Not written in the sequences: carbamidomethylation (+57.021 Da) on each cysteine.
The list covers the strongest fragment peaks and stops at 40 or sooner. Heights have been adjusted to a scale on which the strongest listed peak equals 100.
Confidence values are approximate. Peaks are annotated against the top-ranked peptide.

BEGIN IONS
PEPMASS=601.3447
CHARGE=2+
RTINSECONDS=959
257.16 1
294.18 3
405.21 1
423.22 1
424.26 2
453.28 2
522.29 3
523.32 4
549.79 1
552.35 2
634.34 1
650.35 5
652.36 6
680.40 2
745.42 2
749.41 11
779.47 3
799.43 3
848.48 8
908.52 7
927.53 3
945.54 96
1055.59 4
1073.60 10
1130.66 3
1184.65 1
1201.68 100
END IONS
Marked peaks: [(294.18, "y(2) +FK"), (423.22, "y(3) +E"), (522.29, "y(4) +V"), (650.35, "y(5) +Q"), (749.41, "y(6) +V"), (848.48, "y(7) +V"), (945.54, "y(8) +P"), (1130.66, "y(10) +GK"), (257.16, "b(3) +AGK"), (453.28, "b(5) +PV"), (552.35, "b(6) +V"), (680.40, "b(7) +Q"), (779.47, "b(8) +V"), (908.52, "b(9) +E"), (1055.59, "b(10) +F"), (405.21, "y(3)-H2O"), (927.53, "y(8)-H2O"), (1201.68, "prec"), (424.26, "internal-PVVQ"), (652.36, "internal-PVVQVE")]
Shortlist:
1. AGKPVVQVEFK, 99%
PTMs: none
Chemical formula: C56H92N14O15
Monoisotopic mass: 1200.6867 Da
Backbone bonds with an ion: 9 of 10
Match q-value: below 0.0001
Protein match: Heat shock protein 70 (PDIGIT_LOCUS3499, A0A9W4XRU6)
Species: Periconia digitata
Precursor neutral mass: 1200.675 Da

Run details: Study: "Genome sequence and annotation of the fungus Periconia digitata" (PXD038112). The analysed material came from Periconia digitata. Sample conditions: strain: Y3 (CNCM I-4278); material: mycelium. Digest: trypsin. Instrument for these spectra: timsTOF Pro.